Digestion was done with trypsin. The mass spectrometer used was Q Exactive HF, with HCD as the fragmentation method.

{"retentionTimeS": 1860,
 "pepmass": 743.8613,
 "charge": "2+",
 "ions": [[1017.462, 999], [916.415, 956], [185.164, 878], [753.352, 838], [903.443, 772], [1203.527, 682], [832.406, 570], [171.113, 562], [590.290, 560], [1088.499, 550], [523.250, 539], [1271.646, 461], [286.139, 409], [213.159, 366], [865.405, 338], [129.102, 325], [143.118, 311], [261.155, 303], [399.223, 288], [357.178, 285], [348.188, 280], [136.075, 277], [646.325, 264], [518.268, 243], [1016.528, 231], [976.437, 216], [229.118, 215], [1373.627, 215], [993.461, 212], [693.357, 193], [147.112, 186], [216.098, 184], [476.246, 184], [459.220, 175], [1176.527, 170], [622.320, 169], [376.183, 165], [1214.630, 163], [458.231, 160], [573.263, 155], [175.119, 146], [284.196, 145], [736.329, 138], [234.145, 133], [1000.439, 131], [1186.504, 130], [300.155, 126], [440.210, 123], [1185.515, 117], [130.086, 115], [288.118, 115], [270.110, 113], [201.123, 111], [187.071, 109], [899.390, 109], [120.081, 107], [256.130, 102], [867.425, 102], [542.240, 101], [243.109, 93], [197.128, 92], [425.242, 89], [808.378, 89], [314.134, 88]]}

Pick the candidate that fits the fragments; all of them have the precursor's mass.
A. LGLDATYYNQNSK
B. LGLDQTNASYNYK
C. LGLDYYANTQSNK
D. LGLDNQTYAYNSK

A
The number of matched b and y ions is 14 for A, 7 for B, 10 for C and 9 for D.

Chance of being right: 0.99
Interpreted peaks: y8 at 1017.462, y7 at 916.415, y6 at 753.352, y10 at 1203.527, b2 at 171.113, y5 at 590.290, y9 at 1088.499, int. GLD at 286.139, y1-H2O at 129.102, a2 at 143.118, b4 at 399.223, int. GLDA at 357.178, y3 at 348.188, imm. Y at 136.075, int. LD at 229.118, y12 at 1373.627, b9-H2O at 993.461, y1 at 147.112, y4 at 476.246, y4-NH3 at 459.220, y4-H2O at 458.231, y5-NH3 at 573.263, b3 at 284.196, y6-NH3 at 736.329, y2 at 234.145, y8-NH3 at 1000.439, y10-NH3 at 1186.504, int. LDA at 300.155, y10-H2O at 1185.515, y1-NH3 at 130.086, int. DAT at 288.118, int. DAT-H2O at 270.110, int. LD-CO at 201.123, int. DA at 187.071, y7-NH3 at 899.390, int. NQ at 243.109